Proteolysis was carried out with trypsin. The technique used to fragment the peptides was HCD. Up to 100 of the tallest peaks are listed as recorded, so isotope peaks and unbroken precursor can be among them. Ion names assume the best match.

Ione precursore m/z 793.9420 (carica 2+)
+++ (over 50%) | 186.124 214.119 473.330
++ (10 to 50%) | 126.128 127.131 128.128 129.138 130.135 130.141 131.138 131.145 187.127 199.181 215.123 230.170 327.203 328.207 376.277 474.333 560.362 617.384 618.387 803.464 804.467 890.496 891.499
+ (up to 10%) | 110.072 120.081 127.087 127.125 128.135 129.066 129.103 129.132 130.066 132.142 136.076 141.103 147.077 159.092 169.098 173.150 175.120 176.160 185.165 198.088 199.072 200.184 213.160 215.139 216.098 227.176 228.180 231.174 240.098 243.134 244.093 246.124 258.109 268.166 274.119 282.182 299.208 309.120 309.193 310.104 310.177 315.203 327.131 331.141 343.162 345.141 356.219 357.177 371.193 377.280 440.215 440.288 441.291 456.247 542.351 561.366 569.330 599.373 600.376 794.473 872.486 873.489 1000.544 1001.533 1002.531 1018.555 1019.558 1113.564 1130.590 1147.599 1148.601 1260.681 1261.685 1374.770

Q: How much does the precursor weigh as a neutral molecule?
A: Neutral mass: 1585.869 Da; formula: (m/z − 1.00728) × 2.

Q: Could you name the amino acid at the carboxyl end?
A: It is lysine (K).

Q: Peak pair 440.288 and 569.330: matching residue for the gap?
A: It works out to 129.042, which fits glutamate (E) (residue mass 129.043).

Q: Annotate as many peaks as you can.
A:
y1 +K[+229.1629]: 376.28
y2 +P: 473.33
y3 +S: 560.36
y4 +G: 617.38
y5 +W: 803.46
y6 +S: 890.50
y7 +Q: 1018.56
y8 +E: 1147.60
y9 +I: 1260.68
b2 +NV: 214.12
b3 +I: 327.20
b4 +I: 440.29
b5 +E: 569.33
y3-H2O: 542.35
y4-H2O: 599.37
y6-H2O: 872.49
y7-H2O: 1000.54
y7-NH3: 1001.53
b3-H2O: 309.19
b3-NH3: 310.18
a2: 186.12
a3: 299.21
int. VI-CO: 185.17
int. QS-H2O: 198.09
int. II-CO: 199.18
int. VI: 213.16
int. IE-CO: 215.14
int. QS: 216.10
int. II: 227.18
int. EQ-H2O: 240.10
int. IE: 243.13
int. SW-CO: 246.12
int. EQ: 258.11
int. SW: 274.12
int. EQS-H2O: 327.13
int. SWG: 331.14
int. EQS: 345.14
int. IIE: 356.22
int. IEQ: 371.19
W immonium: 159.09
cleaved tag: 230.17
reporter: 126.13
reporter: 127.13
reporter: 127.13
reporter: 128.13
reporter: 128.14
reporter: 129.13
reporter: 129.14
reporter: 130.14
reporter: 130.14
reporter: 131.14
reporter: 131.15
reporter isotope: 132.14
a2 isotope: 187.13
int. II-CO isotope: 200.18
b2 isotope: 215.12
int. II isotope: 228.18
cleaved tag isotope: 231.17
b3 isotope: 328.21
y1 isotope: 377.28
b4 isotope: 441.29
y2 isotope: 474.33
y3 isotope: 561.37
y4-H2O isotope: 600.38
y4 isotope: 618.39
y5 isotope: 804.47
y7-NH3 isotope: 1002.53

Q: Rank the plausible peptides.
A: NVIIEQSWGSPK[+229.1629] 99%

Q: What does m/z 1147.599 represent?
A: m/z: 1147.599 | Ion: y8 | Description: the last 8 residues (EQSWGSPK), charge 1+

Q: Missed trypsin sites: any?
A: There are none.